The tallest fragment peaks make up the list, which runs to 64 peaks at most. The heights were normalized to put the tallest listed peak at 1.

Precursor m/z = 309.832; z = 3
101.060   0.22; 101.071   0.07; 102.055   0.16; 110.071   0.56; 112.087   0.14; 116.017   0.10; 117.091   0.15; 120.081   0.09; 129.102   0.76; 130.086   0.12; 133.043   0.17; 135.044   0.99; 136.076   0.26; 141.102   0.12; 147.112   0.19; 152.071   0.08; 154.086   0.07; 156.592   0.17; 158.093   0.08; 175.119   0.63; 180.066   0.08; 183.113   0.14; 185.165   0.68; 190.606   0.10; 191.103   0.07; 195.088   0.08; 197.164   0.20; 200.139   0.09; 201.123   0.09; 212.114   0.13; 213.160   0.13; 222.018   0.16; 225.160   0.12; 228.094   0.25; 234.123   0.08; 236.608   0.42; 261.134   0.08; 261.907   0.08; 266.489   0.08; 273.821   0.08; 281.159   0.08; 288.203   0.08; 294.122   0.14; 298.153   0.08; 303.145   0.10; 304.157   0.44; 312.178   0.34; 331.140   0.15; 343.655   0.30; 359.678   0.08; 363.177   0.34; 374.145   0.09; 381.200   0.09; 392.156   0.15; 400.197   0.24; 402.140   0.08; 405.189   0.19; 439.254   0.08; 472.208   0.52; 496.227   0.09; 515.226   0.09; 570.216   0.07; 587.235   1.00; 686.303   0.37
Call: KLVDC(+57.02)HR [secure]
PTMs: carbamidomethylation on C5
Molecular formula: C38H66N14O11S
Monoisotopic mass: 926.4756 Da
Bonds covered: 6 of 6
Protein match: DNA repair protein RAD50 (RAD50, Q92878)
Position in protein: 321-327
Measured neutral mass: 926.474 Da
Stretches of unproven order: none
Annotated peaks: 110.071 (imm(H)); 112.087 (imm(R-NH3)); 133.043 (imm(C(cam))); 156.592 (y2++); 158.093 (y1-NH3+); 175.119 (y1+); 185.165 (internal-LV-CO); 213.160 (internal-LV); 225.160 (b2-NH3+); 228.094 (y3-NH3++); 236.608 (y3++); 294.122 (y4++); 304.157 (p-NH3+++); 312.178 (y2+); 343.655 (y5++); 400.197 (y6++); 439.254 (b4-NH3+); 472.208 (y3+); 587.235 (y4+); 686.303 (y5+)

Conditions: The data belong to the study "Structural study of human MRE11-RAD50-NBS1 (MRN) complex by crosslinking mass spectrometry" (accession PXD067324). The analysed material came from Homo sapiens. Conditions of this sample: material: purified recombinant MRN complex with ATM and DNA; strain: Expi293F (expression host); treatment: BS3 crosslinking with 80 bp dsDNA, ATP and ATM; extract: in-gel trypsin digest. The proteins had been digested by trypsin. Instrument | Orbitrap Exploris 480. Note that fragments of known charge are reported as if singly charged.